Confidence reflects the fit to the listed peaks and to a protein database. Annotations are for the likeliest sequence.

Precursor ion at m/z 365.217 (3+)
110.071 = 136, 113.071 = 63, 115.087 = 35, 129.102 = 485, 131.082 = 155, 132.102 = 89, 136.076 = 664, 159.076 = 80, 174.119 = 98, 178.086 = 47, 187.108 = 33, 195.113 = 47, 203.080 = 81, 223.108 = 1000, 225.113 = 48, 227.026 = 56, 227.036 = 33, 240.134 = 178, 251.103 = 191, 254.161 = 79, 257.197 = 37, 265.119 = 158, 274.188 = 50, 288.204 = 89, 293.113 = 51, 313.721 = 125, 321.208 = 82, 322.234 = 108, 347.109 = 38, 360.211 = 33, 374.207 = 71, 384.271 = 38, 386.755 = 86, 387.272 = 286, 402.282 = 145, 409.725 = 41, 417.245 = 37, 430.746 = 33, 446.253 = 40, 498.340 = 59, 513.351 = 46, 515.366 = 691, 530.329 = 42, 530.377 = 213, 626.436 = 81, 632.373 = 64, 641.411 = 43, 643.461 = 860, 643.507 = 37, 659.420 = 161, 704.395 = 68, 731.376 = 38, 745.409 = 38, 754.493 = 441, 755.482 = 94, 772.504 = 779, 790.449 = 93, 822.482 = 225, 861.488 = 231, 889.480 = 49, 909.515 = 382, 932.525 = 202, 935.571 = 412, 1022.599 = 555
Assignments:
131.082: a2
132.102: y1
136.076: imm. Y
159.076: b2
223.108: internal-SY-CO
251.103: internal-SY
257.197: internal-KK
265.119: internal-YE-CO
288.204: y2
293.113: internal-YE
313.721: y5-NH3 2+
322.234: y5 2+
384.271: internal-KVR
386.755: y6 2+
387.272: y3
498.340: y4-NH3
515.366: y4
626.436: y5-NH3
643.461: y5
754.493: y6-H2O
755.482: y6-NH3
772.504: y6
935.571: y7
1022.599: y8
Assignment: ASYEKKVRL, probability 99%
Modified residues: none | Monoisotopic mass: 1092.6291 Da | Matched intensity: 65% | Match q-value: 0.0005

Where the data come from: Biological source: Homo sapiens. The sample: material: lung tumor tissue; clinical group: non-small cell lung carcinoma; extract: MHC class I immunoprecipitation (W6/32), eluted peptides. Take into account that no protease digestion was applied to these peptides. Mass spectrometer used: orbitrap.